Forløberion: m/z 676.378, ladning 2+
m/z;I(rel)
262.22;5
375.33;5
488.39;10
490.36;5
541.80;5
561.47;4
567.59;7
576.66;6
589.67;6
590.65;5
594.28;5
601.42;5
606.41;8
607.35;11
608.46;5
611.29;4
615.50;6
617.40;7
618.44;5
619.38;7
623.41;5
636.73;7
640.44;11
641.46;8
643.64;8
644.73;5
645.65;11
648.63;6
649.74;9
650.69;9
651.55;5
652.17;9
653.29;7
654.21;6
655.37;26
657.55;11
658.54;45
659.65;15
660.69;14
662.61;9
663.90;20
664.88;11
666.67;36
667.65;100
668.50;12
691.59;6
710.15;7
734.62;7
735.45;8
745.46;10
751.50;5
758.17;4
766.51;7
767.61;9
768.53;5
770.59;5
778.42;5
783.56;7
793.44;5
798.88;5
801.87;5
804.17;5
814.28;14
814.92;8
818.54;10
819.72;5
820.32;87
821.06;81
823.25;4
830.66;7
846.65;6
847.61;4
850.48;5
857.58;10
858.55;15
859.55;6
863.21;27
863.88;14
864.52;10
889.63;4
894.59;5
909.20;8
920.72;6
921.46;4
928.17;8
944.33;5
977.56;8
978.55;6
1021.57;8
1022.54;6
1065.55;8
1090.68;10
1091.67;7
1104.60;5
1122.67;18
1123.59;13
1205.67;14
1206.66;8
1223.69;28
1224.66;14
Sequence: KTTYLQELIDK
Chance of being right: 99%
Could also be: -
PTMs: none; Formula: C61H102N14O20; Share of listed intensity explained: 29%; Cleavages seen: 10 of 10; Measured neutral mass: 1350.741 Da; Residues whose order the peaks leave open: none
Peak labels: precursor-H2O++ (667.65), y10+ (1223.69), y9+ (1122.67), y7+ (858.55), y10+ iso1 (1224.66), b10+ (1205.67), y9+ iso1 (1123.59), b5+ (607.35), b7+ (864.52), b9+ (1090.68), y6+ (745.46), y4+ (488.39), b8+ (977.56), y8+ (1021.57), b6+ (735.45), y5+ (617.40), b9+ iso1 (1091.67), y8+ iso1 (1022.54), y7+ iso1 (859.55), b8+ iso1 (978.55), y2+ (262.22), y9-H2O+ (1104.60), y3+ (375.33), b5+ iso1 (608.46)

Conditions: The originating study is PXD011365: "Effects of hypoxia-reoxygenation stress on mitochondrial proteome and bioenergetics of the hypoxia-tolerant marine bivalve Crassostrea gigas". Organism of origin: Magallana gigas. Protein cleavage by trypsin. Low-resolution MS/MS; allow 0.5 m/z on fragment masses.